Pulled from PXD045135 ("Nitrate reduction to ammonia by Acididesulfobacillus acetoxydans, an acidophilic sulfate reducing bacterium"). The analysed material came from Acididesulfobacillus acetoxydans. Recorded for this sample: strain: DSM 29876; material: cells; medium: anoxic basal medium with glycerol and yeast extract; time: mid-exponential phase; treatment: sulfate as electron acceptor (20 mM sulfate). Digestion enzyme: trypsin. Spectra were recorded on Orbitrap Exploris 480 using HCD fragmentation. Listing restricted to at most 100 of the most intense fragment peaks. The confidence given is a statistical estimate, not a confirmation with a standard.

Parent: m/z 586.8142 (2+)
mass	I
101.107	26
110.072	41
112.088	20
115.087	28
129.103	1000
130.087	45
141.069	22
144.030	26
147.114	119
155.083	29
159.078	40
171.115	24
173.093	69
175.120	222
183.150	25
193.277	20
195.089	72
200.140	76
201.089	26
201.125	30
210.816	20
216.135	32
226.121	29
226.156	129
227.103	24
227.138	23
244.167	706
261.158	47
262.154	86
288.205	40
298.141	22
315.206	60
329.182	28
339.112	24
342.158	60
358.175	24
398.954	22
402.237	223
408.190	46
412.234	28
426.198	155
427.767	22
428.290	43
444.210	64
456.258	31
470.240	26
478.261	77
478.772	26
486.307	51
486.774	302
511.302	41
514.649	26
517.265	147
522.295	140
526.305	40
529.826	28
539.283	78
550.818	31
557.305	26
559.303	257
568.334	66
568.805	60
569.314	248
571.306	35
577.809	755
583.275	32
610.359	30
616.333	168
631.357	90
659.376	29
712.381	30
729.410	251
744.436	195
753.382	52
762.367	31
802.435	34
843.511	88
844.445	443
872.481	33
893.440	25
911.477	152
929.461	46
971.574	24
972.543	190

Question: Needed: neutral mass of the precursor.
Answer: By the relation M = (m/z − 1.00728) × 2, M is 1171.614 Da.

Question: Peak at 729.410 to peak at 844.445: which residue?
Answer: Here the gap is 115.035, a match for aspartate (D) with its residue mass of 115.027.

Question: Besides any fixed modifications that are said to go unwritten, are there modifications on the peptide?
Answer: None.

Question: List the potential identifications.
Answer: {"EAKDLVDSAPK": "secure, 99%"}

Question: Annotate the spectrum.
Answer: 129.103 y1-H2O, 577.809 parent-H2O++, 244.167 y2, 844.445 y8, 486.774 y9++, 729.410 y7, 402.237 y4, 972.543 y9, 616.333 y6, 426.198 b4-H2O, 517.265 y5, 522.295 y10++, 226.156 y2-H2O, 147.114 y1, 539.283 b5-H2O, 478.261 y9-NH3++, 200.140 internal-AK, 173.093 a2, 444.210 b4, 315.206 y3, 753.382 b7-H2O, 929.461 b9, 130.087 y1-NH3, 159.078 internal-SA, 329.182 b3, 201.089 b2, 101.107 imm. K, 227.138 y2-NH3

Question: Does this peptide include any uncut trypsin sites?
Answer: 1 left uncut: after K3.

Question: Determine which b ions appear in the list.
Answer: b2, b3, b4 and b9.